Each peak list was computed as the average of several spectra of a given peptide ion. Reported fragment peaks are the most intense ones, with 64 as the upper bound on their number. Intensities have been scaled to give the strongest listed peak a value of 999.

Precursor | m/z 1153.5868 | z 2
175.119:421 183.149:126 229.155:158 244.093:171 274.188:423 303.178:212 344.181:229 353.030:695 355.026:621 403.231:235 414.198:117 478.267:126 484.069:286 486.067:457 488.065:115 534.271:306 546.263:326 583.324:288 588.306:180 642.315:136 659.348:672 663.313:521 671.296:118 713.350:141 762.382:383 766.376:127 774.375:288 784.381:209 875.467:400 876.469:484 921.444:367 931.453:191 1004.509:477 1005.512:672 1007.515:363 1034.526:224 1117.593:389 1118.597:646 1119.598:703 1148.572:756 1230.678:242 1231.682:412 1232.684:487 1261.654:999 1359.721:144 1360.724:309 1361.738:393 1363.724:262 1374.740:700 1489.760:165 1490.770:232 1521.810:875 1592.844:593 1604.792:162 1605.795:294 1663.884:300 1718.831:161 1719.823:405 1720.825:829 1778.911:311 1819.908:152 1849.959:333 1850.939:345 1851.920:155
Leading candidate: LGGEVADAAF(deam)IINLFDLGGEQR
Confidence: secure, 99%
Could also be: none found
Modified residues: deamidation on F10; Elemental formula: C103H160N26O34; Matched intensity: 27%; Source protein: Adenine phosphoribosyltransferase (apt, P69503); Residues: 145-166; Protein's organism: Escherichia coli
Fragment matches: {"y_1 +R": 175.119, "y_2 +Q": 303.178, "y_5 +GGE": 546.263, "y_6 +L": 659.348, "y_7 +D": 774.375, "y_8 +F": 921.444, "y_9 +L": 1034.526, "y_10 +N": 1148.572, "y_11 +I": 1261.654, "y_12 +I": 1374.740, "y_17": 1850.939, "b_7": 642.315, "b_8 +A": 713.350, "b_9 +A": 784.381, "b_9-H2O": 766.376, "int. GGE": 244.093, "y_17 13C": 1851.920}

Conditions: The sample material stems from Escherichia coli. Fragmentation used: HCD.